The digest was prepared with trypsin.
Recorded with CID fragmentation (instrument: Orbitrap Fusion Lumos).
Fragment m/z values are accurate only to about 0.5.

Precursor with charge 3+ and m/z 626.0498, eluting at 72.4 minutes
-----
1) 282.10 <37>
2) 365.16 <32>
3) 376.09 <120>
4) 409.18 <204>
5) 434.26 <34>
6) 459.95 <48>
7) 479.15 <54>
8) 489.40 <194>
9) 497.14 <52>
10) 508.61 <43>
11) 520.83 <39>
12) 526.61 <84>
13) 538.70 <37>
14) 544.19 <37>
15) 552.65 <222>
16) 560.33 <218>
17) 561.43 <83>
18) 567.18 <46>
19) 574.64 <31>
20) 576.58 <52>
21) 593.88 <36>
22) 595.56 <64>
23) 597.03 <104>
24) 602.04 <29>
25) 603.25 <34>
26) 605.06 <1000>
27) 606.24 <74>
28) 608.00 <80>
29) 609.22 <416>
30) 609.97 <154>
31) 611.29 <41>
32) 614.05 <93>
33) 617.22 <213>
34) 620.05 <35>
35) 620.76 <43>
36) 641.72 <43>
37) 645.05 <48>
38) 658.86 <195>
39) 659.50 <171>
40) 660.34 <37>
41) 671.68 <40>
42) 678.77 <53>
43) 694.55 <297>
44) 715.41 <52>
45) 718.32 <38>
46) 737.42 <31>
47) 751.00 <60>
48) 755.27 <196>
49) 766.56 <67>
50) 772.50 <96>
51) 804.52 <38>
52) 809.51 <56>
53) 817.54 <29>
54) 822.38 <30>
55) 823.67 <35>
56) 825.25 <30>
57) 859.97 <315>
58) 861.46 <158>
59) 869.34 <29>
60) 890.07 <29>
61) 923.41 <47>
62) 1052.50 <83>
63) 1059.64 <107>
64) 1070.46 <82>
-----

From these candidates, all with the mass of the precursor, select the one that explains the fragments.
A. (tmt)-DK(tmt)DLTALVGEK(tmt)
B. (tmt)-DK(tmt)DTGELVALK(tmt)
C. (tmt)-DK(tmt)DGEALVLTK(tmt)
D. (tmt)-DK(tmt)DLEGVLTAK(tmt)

Selected: B, (tmt)-DK(tmt)DTGELVALK(tmt). Matched b and y ions stand at 8 for A, 15 for B, 7 for C and 8 for D.

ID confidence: confident, 99%
Peak assignments: y(1) 376.09; y(2) 489.40; y(3) 560.33; y(4) 659.50; y(5) 772.50; y(8) 1059.64; y(10)^2+ 766.56; b(3) 817.54; b(3)^2+ 409.18; b(6)^2+ 552.65; b(7)^2+ 609.22; b(8)^2+ 658.86; b(9)^2+ 694.55; b(10)^2+ 751.00; y(3) isotope 561.43; y(4) isotope 660.34